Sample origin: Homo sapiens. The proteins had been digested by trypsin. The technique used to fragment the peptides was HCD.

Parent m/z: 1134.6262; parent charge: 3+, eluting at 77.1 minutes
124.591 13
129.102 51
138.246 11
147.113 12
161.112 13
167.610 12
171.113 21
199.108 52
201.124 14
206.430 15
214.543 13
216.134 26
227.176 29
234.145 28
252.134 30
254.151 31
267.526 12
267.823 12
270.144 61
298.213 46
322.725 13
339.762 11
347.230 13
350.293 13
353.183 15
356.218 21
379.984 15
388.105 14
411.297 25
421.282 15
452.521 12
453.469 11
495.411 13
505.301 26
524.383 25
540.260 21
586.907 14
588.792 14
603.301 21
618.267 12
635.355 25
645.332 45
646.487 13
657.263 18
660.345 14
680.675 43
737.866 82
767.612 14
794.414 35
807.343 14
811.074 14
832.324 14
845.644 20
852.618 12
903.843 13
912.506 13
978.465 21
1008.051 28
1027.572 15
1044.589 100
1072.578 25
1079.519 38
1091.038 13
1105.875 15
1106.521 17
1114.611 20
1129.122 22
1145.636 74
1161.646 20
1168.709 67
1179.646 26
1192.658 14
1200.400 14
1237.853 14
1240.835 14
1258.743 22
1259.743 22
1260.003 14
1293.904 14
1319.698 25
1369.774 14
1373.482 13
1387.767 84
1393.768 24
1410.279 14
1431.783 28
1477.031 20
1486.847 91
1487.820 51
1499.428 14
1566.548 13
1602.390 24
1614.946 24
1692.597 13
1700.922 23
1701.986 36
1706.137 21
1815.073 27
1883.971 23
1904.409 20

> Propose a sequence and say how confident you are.
1) TPAPATTTSHNPLANILSKVEITPESILSALSK	0.99

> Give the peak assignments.
| m/z | ion |
|---|---|
| 129.10 | y1-H2O |
| 147.11 | y1 |
| 171.11 | a2 |
| 199.11 | b2 |
| 201.12 | y4-NH3++ |
| 216.13 | y2-H2O |
| 227.18 | internal IL |
| 234.15 | y2 |
| 252.13 | b3-H2O |
| 270.14 | b3 |
| 347.23 | y3 |
| 505.30 | y5 |
| 540.26 | b11++ |
| 588.79 | b12++ |
| 645.33 | b13++ |
| 737.87 | b15++ |
| 794.41 | b16++ |
| 1008.05 | b20++ |
| 1027.57 | y10-NH3 |
| 1044.59 | y10 |
| 1072.58 | b21++ |
| 1079.52 | b11 |
| 1129.12 | b22++ |
| 1145.64 | y11 |
| 1179.65 | b23++ |
| 1258.74 | y12 |
| 1259.74 | y12 isotope |
| 1369.77 | y13-H2O |
| 1387.77 | y13 |
| 1486.85 | y14 |
| 1602.39 | y31++ |
| 1614.95 | y15 |
| 1700.92 | b17 |
| 1701.99 | y16 |
| 1815.07 | y17 |